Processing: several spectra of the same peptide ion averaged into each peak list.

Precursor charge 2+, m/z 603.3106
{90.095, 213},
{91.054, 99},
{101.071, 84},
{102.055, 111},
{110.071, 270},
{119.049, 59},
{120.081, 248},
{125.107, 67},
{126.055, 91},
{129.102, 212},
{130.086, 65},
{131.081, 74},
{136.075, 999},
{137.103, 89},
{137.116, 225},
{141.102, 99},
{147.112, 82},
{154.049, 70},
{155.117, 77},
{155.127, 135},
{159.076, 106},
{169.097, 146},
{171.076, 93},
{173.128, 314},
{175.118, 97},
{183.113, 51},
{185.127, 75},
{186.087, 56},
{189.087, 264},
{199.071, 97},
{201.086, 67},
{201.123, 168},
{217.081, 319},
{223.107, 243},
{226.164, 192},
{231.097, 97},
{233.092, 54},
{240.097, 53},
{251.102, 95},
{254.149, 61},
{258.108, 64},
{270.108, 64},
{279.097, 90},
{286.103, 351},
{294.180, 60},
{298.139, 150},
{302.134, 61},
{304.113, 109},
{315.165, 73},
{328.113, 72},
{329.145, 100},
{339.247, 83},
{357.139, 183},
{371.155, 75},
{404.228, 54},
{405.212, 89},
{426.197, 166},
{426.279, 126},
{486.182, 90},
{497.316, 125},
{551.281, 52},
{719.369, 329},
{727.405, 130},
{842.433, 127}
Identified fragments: 155.127 (y1 +K[+8.0142]), 226.164 (y2 +A), 339.247 (y3 +I), 426.279 (y4 +S), 497.316 (y5 +A), 727.405 (y7 +TE), 842.433 (y8 +D), 201.123 (b2 +LS), 137.116 (y1-H2O), 183.113 (b2-H2O), 173.128 (a2), 302.134 (TEA internal), 102.055 (immonium E), 136.075 (immonium Y)
Candidate: LSYDTEASIAK[+8.0142]
Assignment confidence: very high
Molecular formula: C46[13C]6H84N10[15N]2O20
Explained intensity: 32%
Source protein: Transaldolase B (talB, P0A870)
Protein positions: 101-111
Taxon: Escherichia coli

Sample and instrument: The sample analysed here came from Escherichia coli. The technique used to fragment the peptides was HCD.